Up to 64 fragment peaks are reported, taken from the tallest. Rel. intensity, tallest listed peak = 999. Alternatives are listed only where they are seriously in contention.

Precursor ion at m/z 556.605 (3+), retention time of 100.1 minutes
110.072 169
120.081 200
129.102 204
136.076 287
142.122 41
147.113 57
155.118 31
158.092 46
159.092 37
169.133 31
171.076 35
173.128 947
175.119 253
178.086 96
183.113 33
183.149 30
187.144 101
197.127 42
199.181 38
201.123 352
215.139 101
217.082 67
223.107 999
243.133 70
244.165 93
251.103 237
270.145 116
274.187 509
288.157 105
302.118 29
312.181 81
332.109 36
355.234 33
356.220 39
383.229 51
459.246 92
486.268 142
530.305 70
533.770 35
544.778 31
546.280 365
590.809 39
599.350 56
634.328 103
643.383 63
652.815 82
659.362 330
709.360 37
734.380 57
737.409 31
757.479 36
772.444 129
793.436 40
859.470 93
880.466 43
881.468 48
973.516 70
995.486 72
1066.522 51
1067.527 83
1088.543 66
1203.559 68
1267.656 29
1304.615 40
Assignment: SYITDDNSLLSFHR
Match confidence: confident
Next best: nothing close
Backbone bonds with an ion: 12 of 13
From protein: Myosin XVB (Myo15b, I7HPW8)
Species: Mus musculus
Peak annotations: 175.12 [y1], 312.18 [y2], 459.25 [y3], 546.28 [y4], 659.36 [y5], 772.44 [y6], 859.47 [y7], 973.52 [y8], 1088.54 [y9], 544.78 [y9++], 1203.56 [y10], 1304.62 [y11], 652.82 [y11++], 709.36 [y12++], 251.10 [b2], 158.09 [y1-NH3], 223.11 [a2], 187.14 [int. IT-CO], 197.13 [int. IT-H2O], 215.14 [int. IT], 217.08 [int. TD], 332.11 [int. TDD], 110.07 [Imm-H], 120.08 [Imm-F], 136.08 [Imm-Y]
Likely co-fragmented peptide: SLSLSLADSGHLPDVR, charge 3, m/z 556.30; its peaks: 201.12 [b2], 274.19 [y2], 288.16 [b3], 486.27 [y4], 599.35 [y5], 793.44 [y7], 880.47 [y8], 995.49 [y9], 1066.52 [y10]

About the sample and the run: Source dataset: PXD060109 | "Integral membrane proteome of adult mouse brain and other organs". The sample was sourced from Mus musculus. Protein cleavage by trypsin.